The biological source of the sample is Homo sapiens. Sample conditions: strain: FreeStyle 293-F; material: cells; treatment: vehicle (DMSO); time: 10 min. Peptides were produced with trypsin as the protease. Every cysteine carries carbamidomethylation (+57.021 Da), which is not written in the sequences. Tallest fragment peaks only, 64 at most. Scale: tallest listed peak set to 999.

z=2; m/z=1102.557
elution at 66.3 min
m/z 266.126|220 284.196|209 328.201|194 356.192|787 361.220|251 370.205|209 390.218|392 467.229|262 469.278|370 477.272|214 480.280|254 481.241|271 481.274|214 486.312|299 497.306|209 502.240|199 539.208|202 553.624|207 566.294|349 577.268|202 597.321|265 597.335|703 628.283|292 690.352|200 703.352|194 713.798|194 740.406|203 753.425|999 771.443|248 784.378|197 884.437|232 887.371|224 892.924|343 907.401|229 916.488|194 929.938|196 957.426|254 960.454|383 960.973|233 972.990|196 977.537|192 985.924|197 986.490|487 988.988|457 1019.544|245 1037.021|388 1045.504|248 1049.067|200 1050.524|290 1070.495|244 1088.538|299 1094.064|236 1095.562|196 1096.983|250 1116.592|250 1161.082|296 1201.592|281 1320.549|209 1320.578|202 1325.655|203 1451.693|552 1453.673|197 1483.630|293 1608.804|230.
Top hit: VQQLQGVYSLQEQHFWTL - 0.99
Modifications: none
Calculated monoisotopic mass: 2203.1062 Da
Bonds covered: 13 of 17
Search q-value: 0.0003
Source protein: Zinc transporter 7 (SLC30A7, Q8NEW0)
Position in protein: 312-329
Stretches of unproven order: V1-Q2, G6-V7, E12-Q13, F15-W16
Ion assignments: 566.294: y4 | 703.352: y5 | 960.454: y7 | 1201.592: y9 | 1451.693: y11 | 988.988: y16^2+ | 356.192: b3 | 469.278: b4 | 597.335: b5 | 753.425: b7 | 916.488: b8 | 1116.592: b10 | 986.490: b16^2+ | 1037.021: b17^2+ | 1070.495: y8-18 | 884.437: b15-18^2+ | 328.201: a3 | 1094.064: precursor-17^2+ | 266.126: internal QH | 370.205: internal QQL